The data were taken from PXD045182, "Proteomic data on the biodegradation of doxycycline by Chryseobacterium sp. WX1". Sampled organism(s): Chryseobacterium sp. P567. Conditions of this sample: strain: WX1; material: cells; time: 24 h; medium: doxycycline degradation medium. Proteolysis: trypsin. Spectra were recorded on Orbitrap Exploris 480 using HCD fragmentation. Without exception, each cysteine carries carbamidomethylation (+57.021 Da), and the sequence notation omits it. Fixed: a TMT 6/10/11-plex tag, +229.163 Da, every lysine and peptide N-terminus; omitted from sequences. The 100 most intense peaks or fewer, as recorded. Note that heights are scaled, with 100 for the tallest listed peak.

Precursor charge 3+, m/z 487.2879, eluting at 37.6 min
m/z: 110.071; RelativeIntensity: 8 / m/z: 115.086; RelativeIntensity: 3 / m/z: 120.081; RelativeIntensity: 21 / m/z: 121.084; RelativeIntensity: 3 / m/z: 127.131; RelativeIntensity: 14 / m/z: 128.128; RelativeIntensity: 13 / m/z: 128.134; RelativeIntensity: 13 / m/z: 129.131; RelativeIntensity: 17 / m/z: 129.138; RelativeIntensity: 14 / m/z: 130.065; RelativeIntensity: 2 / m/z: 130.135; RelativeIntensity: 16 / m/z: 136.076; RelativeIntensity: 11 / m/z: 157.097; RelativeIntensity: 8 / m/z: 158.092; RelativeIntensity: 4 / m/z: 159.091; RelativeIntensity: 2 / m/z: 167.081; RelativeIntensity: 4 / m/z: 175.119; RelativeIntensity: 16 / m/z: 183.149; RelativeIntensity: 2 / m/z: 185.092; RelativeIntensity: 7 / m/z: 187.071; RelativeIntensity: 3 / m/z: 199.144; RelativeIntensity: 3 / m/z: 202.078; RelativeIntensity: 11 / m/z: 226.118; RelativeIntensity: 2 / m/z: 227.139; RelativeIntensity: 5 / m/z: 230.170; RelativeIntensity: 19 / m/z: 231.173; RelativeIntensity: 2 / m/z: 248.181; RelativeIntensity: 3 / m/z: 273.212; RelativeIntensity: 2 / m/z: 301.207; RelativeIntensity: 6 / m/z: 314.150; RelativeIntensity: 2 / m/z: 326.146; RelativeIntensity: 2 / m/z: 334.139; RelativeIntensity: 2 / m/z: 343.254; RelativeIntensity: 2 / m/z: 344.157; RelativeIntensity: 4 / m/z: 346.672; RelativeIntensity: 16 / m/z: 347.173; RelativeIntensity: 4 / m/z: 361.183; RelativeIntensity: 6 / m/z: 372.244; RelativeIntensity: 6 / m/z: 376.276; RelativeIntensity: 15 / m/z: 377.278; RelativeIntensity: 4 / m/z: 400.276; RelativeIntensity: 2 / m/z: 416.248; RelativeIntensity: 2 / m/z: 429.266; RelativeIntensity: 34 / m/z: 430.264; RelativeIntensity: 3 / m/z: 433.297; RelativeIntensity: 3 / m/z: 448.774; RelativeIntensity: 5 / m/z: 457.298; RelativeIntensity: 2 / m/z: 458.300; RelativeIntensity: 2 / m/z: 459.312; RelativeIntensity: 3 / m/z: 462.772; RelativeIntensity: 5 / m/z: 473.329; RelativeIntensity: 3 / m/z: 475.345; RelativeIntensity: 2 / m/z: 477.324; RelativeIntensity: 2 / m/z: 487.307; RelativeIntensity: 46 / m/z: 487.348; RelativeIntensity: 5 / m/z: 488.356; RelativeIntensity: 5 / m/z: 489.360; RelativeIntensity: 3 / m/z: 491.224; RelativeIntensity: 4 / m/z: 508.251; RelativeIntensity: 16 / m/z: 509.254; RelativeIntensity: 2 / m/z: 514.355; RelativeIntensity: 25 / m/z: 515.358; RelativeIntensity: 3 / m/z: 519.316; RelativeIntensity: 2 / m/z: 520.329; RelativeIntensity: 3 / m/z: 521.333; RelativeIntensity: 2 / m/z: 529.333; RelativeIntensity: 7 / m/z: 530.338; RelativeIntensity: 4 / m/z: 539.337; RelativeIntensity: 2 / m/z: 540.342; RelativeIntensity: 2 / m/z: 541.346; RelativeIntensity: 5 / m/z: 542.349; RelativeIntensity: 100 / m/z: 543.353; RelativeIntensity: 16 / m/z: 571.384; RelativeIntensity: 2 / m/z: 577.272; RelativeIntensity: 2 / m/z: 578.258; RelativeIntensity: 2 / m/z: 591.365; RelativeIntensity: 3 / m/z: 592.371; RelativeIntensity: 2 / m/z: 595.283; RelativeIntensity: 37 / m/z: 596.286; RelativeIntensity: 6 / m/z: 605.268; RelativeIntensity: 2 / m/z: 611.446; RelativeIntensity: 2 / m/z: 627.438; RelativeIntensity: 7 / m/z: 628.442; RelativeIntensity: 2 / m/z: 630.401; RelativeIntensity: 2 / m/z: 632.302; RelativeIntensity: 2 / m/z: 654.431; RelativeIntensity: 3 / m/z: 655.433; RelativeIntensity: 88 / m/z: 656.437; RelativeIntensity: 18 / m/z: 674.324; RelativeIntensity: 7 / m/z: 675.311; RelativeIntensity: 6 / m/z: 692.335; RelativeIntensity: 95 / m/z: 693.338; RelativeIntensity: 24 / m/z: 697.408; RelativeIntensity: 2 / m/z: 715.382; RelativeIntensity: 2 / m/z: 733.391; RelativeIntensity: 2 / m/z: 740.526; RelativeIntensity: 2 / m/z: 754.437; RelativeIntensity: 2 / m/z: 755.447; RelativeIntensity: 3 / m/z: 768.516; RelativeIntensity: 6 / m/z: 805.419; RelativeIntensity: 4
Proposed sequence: AAGILIPSFGER
How sure: 99%
PTMs: only the fixed ones; Calculated mass: 1458.8398 Da; Backbone bonds with an ion: 10 of 11; Neutral mass: 1458.842 Da; Residues the ladder does not order: G10-E11
Fragment ions:
120.081	imm(F)
121.084	imm(F) M+1
127.131	tag reporter
128.128	tag reporter
128.134	tag reporter
129.131	tag reporter
129.138	tag reporter
130.135	tag reporter
157.097	PS-CO internal
158.092	y1-NH3+
167.081	PS-H2O internal
175.119	y1+
185.092	PS internal
187.071	GE internal
230.170	whole tag
231.173	whole tag M+1
273.212	a1+
301.207	b1+
334.139	FGE internal
344.157	y3-NH3+
346.672	y6++
347.173	y6++ M+1
361.183	y3+
372.244	b2+
429.266	b3+
491.224	y4-NH3+
508.251	y4+
509.254	y4+ M+1
514.355	a4+
515.358	a4+ M+1
542.349	b4+
543.353	b4+ M+1
577.272	y5-H2O+
578.258	y5-NH3+
595.283	y5+
596.286	y5+ M+1
627.438	a5+
628.442	a5+ M+1
655.433	b5+
656.437	b5+ M+1
674.324	y6-H2O+
675.311	y6-NH3+
692.335	y6+
693.338	y6+ M+1
740.526	a6+
768.516	b6+
805.419	y7+